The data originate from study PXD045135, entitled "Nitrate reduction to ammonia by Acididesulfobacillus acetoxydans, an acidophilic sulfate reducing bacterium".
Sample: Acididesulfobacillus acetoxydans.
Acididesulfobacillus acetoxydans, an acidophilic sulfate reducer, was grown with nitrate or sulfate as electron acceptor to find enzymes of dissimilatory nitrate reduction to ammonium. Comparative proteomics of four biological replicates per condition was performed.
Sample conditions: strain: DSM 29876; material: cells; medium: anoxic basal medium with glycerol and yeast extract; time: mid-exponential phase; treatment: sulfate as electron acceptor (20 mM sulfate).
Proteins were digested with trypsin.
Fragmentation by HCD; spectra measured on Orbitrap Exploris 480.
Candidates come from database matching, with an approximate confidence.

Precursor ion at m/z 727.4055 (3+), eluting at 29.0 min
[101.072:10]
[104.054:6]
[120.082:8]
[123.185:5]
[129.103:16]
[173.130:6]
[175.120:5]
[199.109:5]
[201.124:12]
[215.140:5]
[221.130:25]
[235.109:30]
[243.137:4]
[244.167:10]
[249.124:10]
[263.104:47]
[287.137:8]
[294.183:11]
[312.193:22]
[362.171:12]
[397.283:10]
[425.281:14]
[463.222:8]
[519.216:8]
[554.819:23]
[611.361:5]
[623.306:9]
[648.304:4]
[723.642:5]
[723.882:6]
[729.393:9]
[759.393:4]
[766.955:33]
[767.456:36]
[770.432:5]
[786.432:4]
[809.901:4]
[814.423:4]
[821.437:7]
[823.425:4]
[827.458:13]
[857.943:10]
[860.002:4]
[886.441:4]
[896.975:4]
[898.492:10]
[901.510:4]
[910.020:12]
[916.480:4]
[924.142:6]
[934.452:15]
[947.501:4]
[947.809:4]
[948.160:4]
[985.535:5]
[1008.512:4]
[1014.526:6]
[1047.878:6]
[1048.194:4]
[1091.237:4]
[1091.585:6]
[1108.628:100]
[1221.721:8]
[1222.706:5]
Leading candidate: DFVTGQPTLIPLAGPANKQGR (0.99)
Calculated mass: 2179.1750 Da
Error: +9.0 ppm
Intensity explained: 65%
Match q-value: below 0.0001
Organism: Acididesulfobacillus acetoxydans
Measured neutral mass: 2179.195 Da
Residues the ladder does not order: D1-F2, G5-Q6, P7-L9, P11-L12, P15-G20
Assigned peaks: 101.07 (immonium Q) | 120.08 (immonium F) | 173.13 (VT-CO internal) | 175.12 (y1) | 199.11 (PT internal) | 201.12 (VT internal) | 215.14 (TL internal) | 235.11 (a2) | 263.10 (b2) | 287.14 (TGQ internal) | 294.18 (PTL-H2O internal) | 312.19 (PTL internal) | 362.17 (b3) | 425.28 (PTLI internal) | 463.22 (b4) | 554.82 (y11++) | 611.36 (y12++) | 648.30 (b6) | 766.96 (y15++) | 767.46 (y15++ 13C) | 770.43 (y7) | 827.46 (y8) | 898.49 (y9) | 901.51 (y18-NH3++) | 910.02 (y18++) | 1108.63 (y11) | 1221.72 (y12)